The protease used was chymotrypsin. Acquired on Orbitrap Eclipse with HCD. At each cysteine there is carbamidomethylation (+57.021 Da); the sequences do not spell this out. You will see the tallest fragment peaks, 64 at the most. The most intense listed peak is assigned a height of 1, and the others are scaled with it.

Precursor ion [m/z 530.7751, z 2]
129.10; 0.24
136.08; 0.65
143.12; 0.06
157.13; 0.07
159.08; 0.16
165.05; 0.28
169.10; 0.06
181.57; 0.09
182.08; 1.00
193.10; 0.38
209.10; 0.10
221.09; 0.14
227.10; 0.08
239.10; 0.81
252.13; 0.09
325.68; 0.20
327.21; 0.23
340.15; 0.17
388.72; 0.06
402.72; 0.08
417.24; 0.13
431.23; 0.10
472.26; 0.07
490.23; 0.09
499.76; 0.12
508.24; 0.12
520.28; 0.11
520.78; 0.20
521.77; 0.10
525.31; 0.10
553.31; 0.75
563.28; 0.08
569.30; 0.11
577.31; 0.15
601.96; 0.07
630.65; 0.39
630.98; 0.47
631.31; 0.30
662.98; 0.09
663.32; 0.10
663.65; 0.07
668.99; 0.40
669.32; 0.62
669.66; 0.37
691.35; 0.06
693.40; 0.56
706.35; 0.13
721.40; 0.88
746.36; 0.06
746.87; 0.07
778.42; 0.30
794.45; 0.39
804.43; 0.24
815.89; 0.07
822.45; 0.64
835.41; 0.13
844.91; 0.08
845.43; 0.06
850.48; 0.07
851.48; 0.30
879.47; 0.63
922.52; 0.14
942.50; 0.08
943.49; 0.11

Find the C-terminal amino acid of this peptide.
That is tyrosine (Y).

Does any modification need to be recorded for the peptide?
No, there is none to report.

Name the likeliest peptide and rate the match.
VARPEPATGY (0.99)

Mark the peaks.
136.08  immonium Y
143.12  a2
159.08  int. TG
169.10  int. PA
182.08  y1
221.09  y2-18
227.10  int. PE
239.10  y2
325.68  b6(2+)
327.21  b3
340.15  y3
402.72  b8-18(2+)
431.23  b9-18(2+)
490.23  y5-18
508.24  y5
521.77  p-18(2+)
525.31  a5
553.31  b5
693.40  a7
721.40  b7
794.45  a8
804.43  b8-18
822.45  b8
851.48  a9
879.47  b9

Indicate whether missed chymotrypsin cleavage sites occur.
No site was missed.